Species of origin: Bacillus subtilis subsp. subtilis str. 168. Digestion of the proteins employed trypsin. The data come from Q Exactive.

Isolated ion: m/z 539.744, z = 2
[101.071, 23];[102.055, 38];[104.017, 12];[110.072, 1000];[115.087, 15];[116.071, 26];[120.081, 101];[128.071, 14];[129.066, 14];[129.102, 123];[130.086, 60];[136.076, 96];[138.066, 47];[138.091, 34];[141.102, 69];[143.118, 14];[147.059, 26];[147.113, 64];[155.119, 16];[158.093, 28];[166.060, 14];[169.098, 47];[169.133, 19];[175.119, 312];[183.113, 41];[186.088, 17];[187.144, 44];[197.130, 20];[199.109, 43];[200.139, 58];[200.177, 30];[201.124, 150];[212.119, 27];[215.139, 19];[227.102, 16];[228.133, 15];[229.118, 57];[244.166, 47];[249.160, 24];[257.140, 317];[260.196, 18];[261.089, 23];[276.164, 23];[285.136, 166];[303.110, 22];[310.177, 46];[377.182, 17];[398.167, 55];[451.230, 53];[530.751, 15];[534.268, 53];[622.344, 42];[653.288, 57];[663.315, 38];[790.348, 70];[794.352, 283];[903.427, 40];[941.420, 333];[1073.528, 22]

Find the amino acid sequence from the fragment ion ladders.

Since the precursor at m/z 539.744 has charge 2+, its neutral mass is 1077.473 Da.

y series (read from the C-terminus; start 19.018, water plus a proton):
y1 175.119: +156.101 = R
y? 534.268: +359.149 = a stretch that the mass alone does not identify
y? 663.315: +129.047 = E
y? 794.352: +131.037 = M
y? 941.420: +147.068 = F
From the last y ion to the whole peptide (MH+): 137.06 = H

Result: HFME{359.149}R, incomplete where a mass is shown.

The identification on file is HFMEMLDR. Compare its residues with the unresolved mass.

359.149: MLD, 359.151 by calculation
Peptide mass: 1077.474 Da (calculated).

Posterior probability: 99%
Peak annotations: y1 175.119, y4 534.268, y5 663.315, y6 794.352, y7 941.420, b2 285.136, y1-NH3 158.093, b3-H2O 398.167, a2 257.140, int LD-CO 201.124, int LD 229.118, int ME 261.089, immonium E 102.055, immonium H 110.072, immonium F 120.081